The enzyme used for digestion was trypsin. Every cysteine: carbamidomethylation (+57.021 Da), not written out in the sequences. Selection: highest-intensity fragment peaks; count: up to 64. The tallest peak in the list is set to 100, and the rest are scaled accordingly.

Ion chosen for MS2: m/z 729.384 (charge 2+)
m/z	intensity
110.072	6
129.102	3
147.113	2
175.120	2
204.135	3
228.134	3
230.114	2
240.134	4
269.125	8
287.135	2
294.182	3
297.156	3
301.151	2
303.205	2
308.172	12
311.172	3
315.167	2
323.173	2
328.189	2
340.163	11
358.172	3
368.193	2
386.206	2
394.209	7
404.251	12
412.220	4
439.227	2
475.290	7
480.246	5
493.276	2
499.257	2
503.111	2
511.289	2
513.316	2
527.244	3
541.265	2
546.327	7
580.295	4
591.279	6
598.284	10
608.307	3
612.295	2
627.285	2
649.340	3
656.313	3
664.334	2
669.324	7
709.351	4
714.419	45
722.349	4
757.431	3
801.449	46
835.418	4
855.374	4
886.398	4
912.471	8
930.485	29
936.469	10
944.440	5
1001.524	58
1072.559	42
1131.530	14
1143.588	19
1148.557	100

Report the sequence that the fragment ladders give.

Converting the precursor at m/z 729.384 (2+) to neutral mass gives 1456.753 Da.

y series, reading in from the C-terminus, initial value water plus a proton (19.018):
y1 147.113: +128.095 = K
y2 204.135: +57.022 = G
y3 303.205: +99.070 = V
y4 404.251: +101.046 = T
y5 475.290: +71.039 = A
y6 546.327: +71.037 = A
y8 714.419: +168.092 = a gap (could be A + P, in either order)
y9 801.449: +87.030 = S
y10 930.485: +129.036 = E
y11 1001.524: +71.039 = A
y12 1072.559: +71.035 = A
y13 1143.588: +71.029 = A
Subtract the last y ion from the whole peptide (MH+): 314.17 = a gap (could be K + W, in either order)

Starting from a proton (1.007), the b series reads from the N-terminus:
b 228.134: +227.127 = a gap (could be A + R, or L/I + N, or Q + V, in either order)
b 315.167: +87.033 = S
b 386.206: +71.039 = A

That gives [227.127]SAAAES[168.092]AATVGK; these steps do not settle the rest.

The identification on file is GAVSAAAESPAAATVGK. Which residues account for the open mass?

227.127 = GAV (calculated 227.127)
168.092 = PA (calculated 168.090)
Total: 1456.752 Da calculated, 1456.753 Da from the precursor.

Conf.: firm
Fragment annotation: y(1)-H2O at 129.102, y(1) at 147.113, y(2) at 204.135, b(3) at 228.134, int SAA at 230.114, int PAA at 240.134, b(4)-H2O at 297.156, int SAAA at 301.151, y(3) at 303.205, int PAAA at 311.172, b(4) at 315.167, b(5)-H2O at 368.193, b(5) at 386.206, y(4) at 404.251, int PAAAT at 412.220, b(6)-H2O at 439.227, y(5) at 475.290, int PAAATV at 511.289, y(6) at 546.327, y(8) at 714.419, y(9) at 801.449, y(10)-H2O at 912.471, y(10) at 930.485, y(11) at 1001.524, y(12) at 1072.559, y(13) at 1143.588